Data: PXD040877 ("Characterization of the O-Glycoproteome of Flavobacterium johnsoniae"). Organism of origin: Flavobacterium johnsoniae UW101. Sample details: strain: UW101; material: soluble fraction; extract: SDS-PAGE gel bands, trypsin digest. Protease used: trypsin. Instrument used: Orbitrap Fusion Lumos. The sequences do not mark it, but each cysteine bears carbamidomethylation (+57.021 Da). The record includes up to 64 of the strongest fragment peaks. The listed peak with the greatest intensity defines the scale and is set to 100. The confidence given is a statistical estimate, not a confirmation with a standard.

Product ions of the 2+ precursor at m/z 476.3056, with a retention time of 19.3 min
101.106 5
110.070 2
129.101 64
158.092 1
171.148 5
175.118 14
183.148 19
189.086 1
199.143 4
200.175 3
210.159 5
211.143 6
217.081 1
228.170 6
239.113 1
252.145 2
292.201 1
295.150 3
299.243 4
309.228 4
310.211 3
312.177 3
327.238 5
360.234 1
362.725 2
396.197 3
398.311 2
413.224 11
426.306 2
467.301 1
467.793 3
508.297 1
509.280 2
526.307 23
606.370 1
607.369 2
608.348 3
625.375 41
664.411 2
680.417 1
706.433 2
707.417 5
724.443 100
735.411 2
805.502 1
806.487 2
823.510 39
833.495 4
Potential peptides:
* KVVVLTHR: confident
Molecular formula: C43H78N14O10; Share of listed intensity explained: 76%; Bonds covered: 7 of 7; Source protein: Type III restriction enzyme, res subunit (Fjoh_2849, A5FG06); Residues: 68-75
Peaks accounted for: 175.118: y1, 312.177: y2, 413.224: y3, 526.307: y4, 625.375: y5, 724.443: y6, 362.725: y6^2+, 823.510: y7, 228.170: b2, 327.238: b3, 426.306: b4, 158.092: y1-NH3, 295.150: y2-NH3, 396.197: y3-NH3, 508.297: y4-H2O, 509.280: y4-NH3, 607.369: y5-H2O, 608.348: y5-NH3, 706.433: y6-H2O, 707.417: y6-NH3, 805.502: y7-H2O, 806.487: y7-NH3, 210.159: b2-H2O, 211.143: b2-NH3, 309.228: b3-H2O, 310.211: b3-NH3, 101.106: a1, 200.175: a2, 299.243: a3, 398.311: a4, 467.301: p-H2O^2+, 467.793: p-NH3^2+, 171.148: int VV-CO, 199.143: int VV, 239.113: int TH, 110.070: immonium H